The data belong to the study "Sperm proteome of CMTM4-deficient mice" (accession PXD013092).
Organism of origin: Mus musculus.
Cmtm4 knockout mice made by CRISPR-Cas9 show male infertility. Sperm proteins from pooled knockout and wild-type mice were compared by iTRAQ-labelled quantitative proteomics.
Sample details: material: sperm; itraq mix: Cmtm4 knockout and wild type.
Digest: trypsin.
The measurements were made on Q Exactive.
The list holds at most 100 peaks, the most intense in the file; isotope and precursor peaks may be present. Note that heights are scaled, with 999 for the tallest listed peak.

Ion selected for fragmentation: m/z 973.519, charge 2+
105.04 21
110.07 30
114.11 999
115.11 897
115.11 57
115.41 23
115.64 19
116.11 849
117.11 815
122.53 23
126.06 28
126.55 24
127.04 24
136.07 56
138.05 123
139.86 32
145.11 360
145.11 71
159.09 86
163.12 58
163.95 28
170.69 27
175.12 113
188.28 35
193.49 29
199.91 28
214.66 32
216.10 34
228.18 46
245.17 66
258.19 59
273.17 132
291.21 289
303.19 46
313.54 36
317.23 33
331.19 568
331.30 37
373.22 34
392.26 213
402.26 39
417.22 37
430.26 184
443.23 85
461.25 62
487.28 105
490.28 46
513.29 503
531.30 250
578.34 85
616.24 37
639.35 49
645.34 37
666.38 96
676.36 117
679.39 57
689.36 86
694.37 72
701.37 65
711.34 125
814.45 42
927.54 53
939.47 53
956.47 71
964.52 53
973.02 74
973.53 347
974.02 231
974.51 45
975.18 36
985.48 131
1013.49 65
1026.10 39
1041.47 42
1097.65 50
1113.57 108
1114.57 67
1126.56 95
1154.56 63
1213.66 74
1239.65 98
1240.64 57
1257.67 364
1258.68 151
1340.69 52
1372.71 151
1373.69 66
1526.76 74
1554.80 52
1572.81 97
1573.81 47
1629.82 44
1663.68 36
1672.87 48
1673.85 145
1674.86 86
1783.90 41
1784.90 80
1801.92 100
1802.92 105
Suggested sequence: no reliable match